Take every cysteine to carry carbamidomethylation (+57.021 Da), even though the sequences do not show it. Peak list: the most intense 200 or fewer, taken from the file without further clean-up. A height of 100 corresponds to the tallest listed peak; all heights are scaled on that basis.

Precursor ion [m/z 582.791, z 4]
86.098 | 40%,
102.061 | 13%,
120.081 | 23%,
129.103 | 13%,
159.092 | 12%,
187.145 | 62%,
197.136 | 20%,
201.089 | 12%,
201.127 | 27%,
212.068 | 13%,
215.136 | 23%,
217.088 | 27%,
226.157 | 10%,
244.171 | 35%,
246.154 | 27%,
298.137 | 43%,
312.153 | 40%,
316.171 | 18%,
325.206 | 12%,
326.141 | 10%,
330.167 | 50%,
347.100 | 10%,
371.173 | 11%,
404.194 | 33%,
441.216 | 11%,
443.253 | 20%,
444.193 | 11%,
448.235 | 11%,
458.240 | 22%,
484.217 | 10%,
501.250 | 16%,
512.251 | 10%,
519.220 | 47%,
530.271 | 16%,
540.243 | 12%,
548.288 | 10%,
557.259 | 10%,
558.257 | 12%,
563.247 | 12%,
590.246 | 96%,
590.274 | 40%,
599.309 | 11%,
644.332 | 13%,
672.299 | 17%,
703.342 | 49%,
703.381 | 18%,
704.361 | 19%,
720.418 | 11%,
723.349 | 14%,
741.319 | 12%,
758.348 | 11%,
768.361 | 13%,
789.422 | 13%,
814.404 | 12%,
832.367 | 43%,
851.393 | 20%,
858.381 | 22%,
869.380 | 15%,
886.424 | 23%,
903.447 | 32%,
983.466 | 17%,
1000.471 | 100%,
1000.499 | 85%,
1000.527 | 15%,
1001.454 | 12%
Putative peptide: TLDLSNNQLSEIPAELADCPK
Chance of being right: 99%
PTMs: only the fixed ones; Theoretical neutral mass: 2327.1315 Da; Intensity explained: 40%; Bonds covered: 10 of 20; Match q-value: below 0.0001; Residues the ladder does not order: T1-L2, N7-Q8, L9-I12, P13-E15, L16-A17, C19-K21
Fragment ions:
86.10 imm L/I
129.10 y1-H2O
187.15 a2
215.14 b2
298.14 internal PAE
312.15 b3-H2O
330.17 b3
347.10 internal ADC
404.19 y3
443.25 b4
519.22 y4
530.27 b5
548.29 y10-H2O++
644.33 b6
703.34 y6
869.38 b8-NH3
886.42 b8
983.47 y9-NH3
1000.47 y9

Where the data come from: The material is from Homo sapiens. Sample details: material: induced pluripotent stem cells; strain: 32R1-P32. The protease used was trypsin. MS instrument: TripleTOF 5600.